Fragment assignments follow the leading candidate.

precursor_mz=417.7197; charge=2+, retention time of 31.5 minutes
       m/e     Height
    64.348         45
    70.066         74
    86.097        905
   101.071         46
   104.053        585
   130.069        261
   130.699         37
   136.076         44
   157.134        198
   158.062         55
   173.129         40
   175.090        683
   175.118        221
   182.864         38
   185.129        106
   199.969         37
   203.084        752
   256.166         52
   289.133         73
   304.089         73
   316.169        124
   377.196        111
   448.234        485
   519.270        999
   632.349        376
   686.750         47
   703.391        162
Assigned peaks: 519.270 is y5; 86.097 is imm(L/I); 203.084 is b2; 175.090 is a2; 104.053 is imm(M); 448.234 is y4; 632.349 is y6; 175.118 is y1; 157.134 is AI-CO internal; 703.391 is y7; 316.169 is b3; 377.196 is y3; 185.129 is AI internal; 289.133 is y2-NH3; 256.166 is AIA internal
Assignment: MAIAAAMR
Posterior probability: 99%
Other contenders: nothing close
Mods: none
Molecular formula: C34H63N11O9S2
Monoisotopic mass: 833.4252 Da
Cleavages seen: 6 of 7
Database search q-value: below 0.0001
Neutral mass: 833.425 Da

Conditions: The sample was obtained from Maribacter sp. MAR_2009_72. Cells pelleted, bead-beating lysis, short SDS-PAGE run, in-gel trypsin digestion, C18 desalting; EASY-nLC 1200 with self-packed C18 column, 85 min gradient, Q Exactive HF data-dependent top 15 acquisition, label-free quantification. Sample conditions: strain: MAR_2009_72 (DSM 29384); material: cells; medium: HaHa_100V with 0.3 g/L casamino acids; treatment: galactose; dose: 2 g/L; time: harvest at OD600 0.25. The sample was digested using trypsin. Acquired on Q Exactive HF with HCD.